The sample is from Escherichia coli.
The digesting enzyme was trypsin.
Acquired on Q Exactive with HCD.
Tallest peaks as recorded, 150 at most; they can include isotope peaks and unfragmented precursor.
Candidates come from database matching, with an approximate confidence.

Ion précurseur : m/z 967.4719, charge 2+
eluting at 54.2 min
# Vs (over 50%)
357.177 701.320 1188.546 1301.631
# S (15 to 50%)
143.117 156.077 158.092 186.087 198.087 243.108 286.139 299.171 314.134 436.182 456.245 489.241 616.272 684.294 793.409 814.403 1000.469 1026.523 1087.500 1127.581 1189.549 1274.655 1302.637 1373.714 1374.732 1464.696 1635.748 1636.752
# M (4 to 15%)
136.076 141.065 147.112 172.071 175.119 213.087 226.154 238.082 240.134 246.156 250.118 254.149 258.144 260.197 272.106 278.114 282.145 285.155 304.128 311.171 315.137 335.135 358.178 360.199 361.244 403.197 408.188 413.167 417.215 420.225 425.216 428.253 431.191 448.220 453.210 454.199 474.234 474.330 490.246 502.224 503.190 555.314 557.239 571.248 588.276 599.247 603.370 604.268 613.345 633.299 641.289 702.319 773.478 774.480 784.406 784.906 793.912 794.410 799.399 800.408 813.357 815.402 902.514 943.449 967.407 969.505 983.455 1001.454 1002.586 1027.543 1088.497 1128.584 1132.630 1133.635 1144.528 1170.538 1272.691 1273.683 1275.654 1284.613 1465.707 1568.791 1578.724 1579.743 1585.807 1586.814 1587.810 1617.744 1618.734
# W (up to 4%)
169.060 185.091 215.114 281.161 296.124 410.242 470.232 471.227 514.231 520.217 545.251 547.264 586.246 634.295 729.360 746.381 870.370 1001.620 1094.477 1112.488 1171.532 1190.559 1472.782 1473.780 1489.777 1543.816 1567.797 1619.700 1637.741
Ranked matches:
- NAIGNYITSGELPDENAR [0.90]
Modified residues: none; Elemental formula: C81H128N24O31; Precursor mass error: +6.0 ppm; Matched intensity: 49%; Cleavages seen: 16 of 17; Species: Escherichia coli; Stretches of unproven order: N1-A2
Fragment ions:
mz,ion
175.119,y1
246.156,y2
360.199,y3
489.241,y4
604.268,y5
701.320,y6
814.403,y7
943.449,y8
1000.469,y9
1087.500,y10
1188.546,y11
1301.631,y12
1464.696,y13
1578.724,y14
1635.748,y15
186.087,b2
299.171,b3
470.232,b5
633.299,b6
746.381,b7
471.227,y4-H2O
684.294,y6-NH3
1170.538,y11-H2O
1284.613,y12-NH3
1617.744,y15-H2O
1618.734,y15-NH3
169.060,b2-NH3
281.161,b3-H2O
282.145,b3-NH3
453.210,b5-NH3
616.272,b6-NH3
729.360,b7-NH3
158.092,a2
172.071,int GN
185.091,int PD-CO
213.087,int PD
250.118,int NY-CO
278.114,int NY
285.155,int IGN
335.135,int GNY
448.220,int IGNY
136.076,immonium Y
490.246,y4 isotope
702.319,y6 isotope
815.402,y7 isotope
1088.497,y10 isotope
1171.532,y11-H2O isotope
1189.549,y11 isotope
1190.559,y11 2nd isotope
1302.637,y12 isotope
1465.707,y13 isotope
1636.752,y15 isotope